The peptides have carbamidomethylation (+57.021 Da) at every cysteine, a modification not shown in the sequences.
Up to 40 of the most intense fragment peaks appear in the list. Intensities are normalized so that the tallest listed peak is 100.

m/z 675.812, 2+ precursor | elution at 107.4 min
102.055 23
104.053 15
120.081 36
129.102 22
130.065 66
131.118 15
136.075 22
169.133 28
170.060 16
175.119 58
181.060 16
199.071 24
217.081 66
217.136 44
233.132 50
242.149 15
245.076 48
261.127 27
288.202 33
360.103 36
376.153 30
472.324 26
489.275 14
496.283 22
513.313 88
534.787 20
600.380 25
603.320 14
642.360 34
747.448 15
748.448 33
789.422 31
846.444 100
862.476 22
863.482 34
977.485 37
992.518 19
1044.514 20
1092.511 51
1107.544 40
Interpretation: DEDEDFQAILR (0.99)
PTMs: none
Monoisotopic mass: 1349.6099 Da
Matched intensity: 29%
Backbone bonds with an ion: 8 of 10
Taxon: Mus musculus
Observed mass: 1349.609 Da
Residues the ladder does not order: D1-E2, A8-I9
Peak annotations:
| m/z | ion |
|---|---|
| 217.081 | a(2)+ |
| 175.119 | y(1)+ |
| 245.076 | b(2)+ |
| 360.103 | b(3)+ |
| 120.081 | immonium F |
| 288.202 | y(2)+ |
| 472.324 | y(4)+ |
| 600.380 | y(5)+ |
| 102.055 | immonium E |
| 862.476 | y(7)+ |
| 747.448 | y(6)+ |

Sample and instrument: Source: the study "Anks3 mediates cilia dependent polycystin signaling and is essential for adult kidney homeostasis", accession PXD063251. Species of origin: Mus musculus. The study asks how Anks3 mediates cilia-dependent polycystin signaling in the kidney. Anks3 was immunoprecipitated from primary kidney cell cultures of an inducible Pkd1 conditional mouse line, with (Pkd1 knockout) or without (wild type) in vitro doxycycline induction, three mice each. The Anks3 interactors and phosphorylation changes were compared by label-free proteomics. Sample conditions: strain: Pkd1 flox/flox; Pax8rtTA; TetOCre; material: primary kidney cell culture; extract: anti-Anks3 immunoprecipitate, 75 kDa gel band. Enzyme used for proteolysis: trypsin. Data were collected on Q Exactive Plus.